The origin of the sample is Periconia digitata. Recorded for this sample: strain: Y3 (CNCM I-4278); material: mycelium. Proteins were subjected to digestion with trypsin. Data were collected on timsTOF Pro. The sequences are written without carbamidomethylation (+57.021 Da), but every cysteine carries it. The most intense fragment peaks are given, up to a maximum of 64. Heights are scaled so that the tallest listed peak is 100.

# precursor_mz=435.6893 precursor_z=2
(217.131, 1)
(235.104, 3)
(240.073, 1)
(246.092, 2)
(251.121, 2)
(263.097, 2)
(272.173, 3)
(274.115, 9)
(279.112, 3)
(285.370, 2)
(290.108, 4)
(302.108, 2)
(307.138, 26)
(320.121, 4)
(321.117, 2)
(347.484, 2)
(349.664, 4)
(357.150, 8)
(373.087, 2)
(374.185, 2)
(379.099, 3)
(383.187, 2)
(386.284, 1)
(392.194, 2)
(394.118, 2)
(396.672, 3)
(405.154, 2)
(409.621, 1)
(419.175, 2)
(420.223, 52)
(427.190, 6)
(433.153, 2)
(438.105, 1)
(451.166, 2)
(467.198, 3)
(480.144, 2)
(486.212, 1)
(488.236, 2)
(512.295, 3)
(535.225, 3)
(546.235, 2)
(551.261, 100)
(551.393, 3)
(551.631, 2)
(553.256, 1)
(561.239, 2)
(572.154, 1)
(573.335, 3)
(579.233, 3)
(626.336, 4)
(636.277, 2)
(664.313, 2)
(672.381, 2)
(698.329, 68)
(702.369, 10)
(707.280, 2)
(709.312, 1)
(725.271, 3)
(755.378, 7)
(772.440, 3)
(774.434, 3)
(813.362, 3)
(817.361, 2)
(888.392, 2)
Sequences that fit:
1. GDFMICK | 0.99
Mods: only the fixed ones
Error: -15.5 ppm
Intensity explained: 66%
Backbone bonds with an ion: 5 of 6
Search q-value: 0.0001
Protein match: Heat shock protein Hsp88 (PDIGIT_LOCUS334, A0A9W4U1M1)
Taxon: Periconia digitata
Peaks accounted for: 251.121 is int FM-CO, 279.112 is int FM, 302.108 is b3-H2O+, 307.138 is y2+, 320.121 is b3+, 349.664 is y5++, 392.194 is int FMI, 420.223 is y3+, 433.153 is b4-H2O+, 451.166 is b4+, 546.235 is b5-H2O+, 551.261 is y4+, 698.329 is y5+, 813.362 is y6+